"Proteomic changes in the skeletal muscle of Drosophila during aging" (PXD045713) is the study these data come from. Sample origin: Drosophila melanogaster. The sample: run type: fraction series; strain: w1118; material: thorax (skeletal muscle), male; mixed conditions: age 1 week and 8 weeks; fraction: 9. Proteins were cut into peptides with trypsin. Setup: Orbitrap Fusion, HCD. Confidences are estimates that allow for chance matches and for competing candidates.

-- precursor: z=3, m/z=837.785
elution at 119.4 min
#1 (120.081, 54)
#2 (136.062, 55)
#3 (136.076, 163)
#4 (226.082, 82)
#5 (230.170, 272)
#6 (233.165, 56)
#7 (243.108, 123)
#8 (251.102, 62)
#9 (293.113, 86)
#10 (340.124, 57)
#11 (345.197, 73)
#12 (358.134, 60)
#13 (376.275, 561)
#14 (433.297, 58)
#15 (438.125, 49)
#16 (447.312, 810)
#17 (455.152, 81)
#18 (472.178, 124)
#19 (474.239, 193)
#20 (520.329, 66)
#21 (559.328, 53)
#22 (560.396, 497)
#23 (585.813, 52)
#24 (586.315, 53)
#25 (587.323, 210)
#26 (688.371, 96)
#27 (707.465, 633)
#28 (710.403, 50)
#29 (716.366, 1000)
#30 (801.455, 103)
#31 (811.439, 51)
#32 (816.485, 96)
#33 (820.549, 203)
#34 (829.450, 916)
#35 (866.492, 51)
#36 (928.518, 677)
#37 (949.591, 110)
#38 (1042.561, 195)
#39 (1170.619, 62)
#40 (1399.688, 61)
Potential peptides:
- [TMT6plex]-DEIEIVNQNDYEIFLAK[TMT6plex] [0.99]
Mods: a TMT 6/10/11-plex tag on the N-terminus and a TMT 6/10/11-plex tag on K17
Elemental formula: C108[13C]8H181N23[15N]2O36
Monoisotopic mass: 2510.3310 Da
Matched intensity: 89%
Cleavages seen: 15 of 16
Taxon: Drosophila melanogaster
Observed mass: 2510.333 Da
What each peak is: 120.081 immonium F, 136.076 immonium Y, 230.170 intact tag, 243.108 int(NQ), 293.113 int(YE), 345.197 b1, 358.134 int(QND), 376.275 y1, 447.312 y2, 472.178 int(NQND), 474.239 b2, 559.328 a3, 560.396 y3, 587.323 b3, 688.371 a4, 707.465 y4, 716.366 b4, 801.455 a5, 811.439 b5-H2O, 820.549 y5, 829.450 b5, 928.518 b6, 949.591 y6, 1042.561 b7, 1170.619 b8, 1399.688 b10